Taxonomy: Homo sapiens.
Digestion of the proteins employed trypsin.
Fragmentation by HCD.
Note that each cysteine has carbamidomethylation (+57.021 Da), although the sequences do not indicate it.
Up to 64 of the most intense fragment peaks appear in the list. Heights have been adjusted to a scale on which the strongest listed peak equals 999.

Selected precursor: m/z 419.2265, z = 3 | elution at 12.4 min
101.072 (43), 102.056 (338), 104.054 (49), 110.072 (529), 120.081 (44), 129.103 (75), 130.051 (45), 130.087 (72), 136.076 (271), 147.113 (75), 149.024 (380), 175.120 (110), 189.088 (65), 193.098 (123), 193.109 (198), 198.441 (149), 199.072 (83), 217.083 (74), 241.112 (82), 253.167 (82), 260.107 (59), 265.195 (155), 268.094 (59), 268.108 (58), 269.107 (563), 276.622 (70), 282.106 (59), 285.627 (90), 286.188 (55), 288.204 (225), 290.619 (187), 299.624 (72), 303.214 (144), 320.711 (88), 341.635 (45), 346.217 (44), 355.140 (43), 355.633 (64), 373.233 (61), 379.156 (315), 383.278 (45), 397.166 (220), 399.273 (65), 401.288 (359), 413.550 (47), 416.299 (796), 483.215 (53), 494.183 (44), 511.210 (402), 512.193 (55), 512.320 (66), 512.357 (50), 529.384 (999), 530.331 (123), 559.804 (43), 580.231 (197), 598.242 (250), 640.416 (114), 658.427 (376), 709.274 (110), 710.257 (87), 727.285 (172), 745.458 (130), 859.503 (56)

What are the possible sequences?
HMQNSEIIRK
Confidence in the match: 99%

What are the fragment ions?
529.384 (y4); 416.299 (y3); 269.107 (b2); 110.072 (imm. H); 511.210 (b4); 658.427 (y5); 102.056 (imm. E); 379.156 (b3-H2O); 598.242 (b5); 397.166 (b3); 580.231 (b5-H2O); 290.619 (b5-H2O^2); 727.285 (b6); 265.195 (y4^2); 303.214 (y2); 745.458 (y6); 640.416 (y5-H2O); 709.274 (b6-H2O); 320.711 (y5-H2O^2); 710.257 (b6-NH3); 199.072 (int(SE-H2O)); 241.112 (a2); 129.103 (y1-H2O); 147.113 (y1); 217.083 (int(SE)); 299.624 (b5^2); 130.087 (y1-NH3); 512.320 (int(EIIR)); 189.088 (int(SE-CO)); 399.273 (y3-NH3); 355.633 (b6-NH3^2); 373.233 (y6^2); 260.107 (int(MQ)); 859.503 (y7); 286.188 (y2-NH3); 483.215 (a4); 512.357 (y4-NH3); 104.054 (imm. M); 413.550 (parent-NH3^3); 383.278 (int(IIR)); 494.183 (b4-NH3); 559.804 (y9^2); 355.140 (b6-H2O^2); 101.072 (imm. Q)

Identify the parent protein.
Cohesin subunit SA-2 (STAG2, Q8N3U4), residues 138 to 147.

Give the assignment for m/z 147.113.
The peak at m/z 147.113 comes from y1, that is, the last residue (K), charge 1+.